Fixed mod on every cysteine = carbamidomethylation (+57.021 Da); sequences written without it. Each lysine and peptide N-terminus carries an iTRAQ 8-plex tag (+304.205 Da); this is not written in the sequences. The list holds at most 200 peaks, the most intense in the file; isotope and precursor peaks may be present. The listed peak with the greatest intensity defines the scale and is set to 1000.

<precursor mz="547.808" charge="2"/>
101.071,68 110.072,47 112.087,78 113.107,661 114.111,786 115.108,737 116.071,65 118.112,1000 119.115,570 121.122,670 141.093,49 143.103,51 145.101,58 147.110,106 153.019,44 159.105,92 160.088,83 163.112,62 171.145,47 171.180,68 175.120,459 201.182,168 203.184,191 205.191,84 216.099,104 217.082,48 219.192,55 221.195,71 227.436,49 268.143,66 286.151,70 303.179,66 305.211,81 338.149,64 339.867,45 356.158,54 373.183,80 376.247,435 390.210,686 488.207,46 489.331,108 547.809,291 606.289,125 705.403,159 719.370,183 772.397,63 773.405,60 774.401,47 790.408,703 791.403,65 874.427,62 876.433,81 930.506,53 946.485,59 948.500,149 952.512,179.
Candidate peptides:
#1 ALTDSQR (prob. 90%)
PTMs: only the fixed ones
Calculated mass: 1093.6034 Da
Cleavages seen: 5 of 6
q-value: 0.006
Source protein: Protein argonaute-1 (AGO1, A0A452EA33)
Residues whose order the peaks leave open: T3-D4
Annotation:
175.120: y1
303.179: y2
390.210: y3
606.289: y5
719.370: y6
376.247: b1
489.331: b2
705.403: b4
286.151: y2-NH3
373.183: y3-NH3
488.207: y4-NH3
547.809: p²⁺
216.099: internal SQ
217.082: internal TD
101.071: imm(Q)
112.087: imm(R-NH3)
305.211: intact tag
113.107: reporter ion
114.111: reporter ion
115.108: reporter ion
118.112: reporter ion
119.115: reporter ion
121.122: reporter ion

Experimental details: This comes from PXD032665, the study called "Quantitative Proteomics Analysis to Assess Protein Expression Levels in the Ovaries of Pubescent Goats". The specimen is from Capra hircus. Sample conditions: strain: Anhui white goat; material: ovary; itraq mix: prepubertal and pubertal ovaries. Protein digestion was performed with trypsin. Instrument used: Q Exactive HF.